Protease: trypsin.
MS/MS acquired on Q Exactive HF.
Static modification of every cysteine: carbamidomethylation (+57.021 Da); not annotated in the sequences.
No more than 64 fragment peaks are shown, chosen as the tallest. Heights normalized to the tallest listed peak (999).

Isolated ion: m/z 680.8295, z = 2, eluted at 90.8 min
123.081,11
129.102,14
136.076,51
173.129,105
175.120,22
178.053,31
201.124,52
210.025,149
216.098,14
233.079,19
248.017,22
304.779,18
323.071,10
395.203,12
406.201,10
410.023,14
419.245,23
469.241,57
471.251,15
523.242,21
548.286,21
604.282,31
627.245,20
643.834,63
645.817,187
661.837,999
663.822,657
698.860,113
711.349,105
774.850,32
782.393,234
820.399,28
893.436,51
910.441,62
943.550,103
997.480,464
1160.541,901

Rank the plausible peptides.
TVYSQAYELMR, probability 99%

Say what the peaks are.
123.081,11 ?
129.102,14 ?
136.076,51 Imm-Y
173.129,105 a2
175.120,22 y1
178.053,31 ?
201.124,52 b2
210.025,149 ?
216.098,14 int(SQ)
233.079,19 ?
248.017,22 ?
304.779,18 ?
323.071,10 ?
395.203,12 ?
406.201,10 int(YEL)
410.023,14 ?
419.245,23 y3
469.241,57 ?
471.251,15 ?
523.242,21 ?
548.286,21 y4
604.282,31 ?
627.245,20 ?
643.834,63 ?
645.817,187 ?
661.837,999 ?
663.822,657 ?
698.860,113 ?
711.349,105 y5
774.850,32 ?
782.393,234 y6
820.399,28 ?
893.436,51 ?
910.441,62 y7
943.550,103 ?
997.480,464 y8
1160.541,901 y9

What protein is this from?
SAM domain-containing protein (CHLRE_10g419950v5, A0A2K3D937), residues 362 to 372.

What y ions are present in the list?
y1, y3, y4, y5, y6, y7, y8 and y9.

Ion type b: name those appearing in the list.
b2.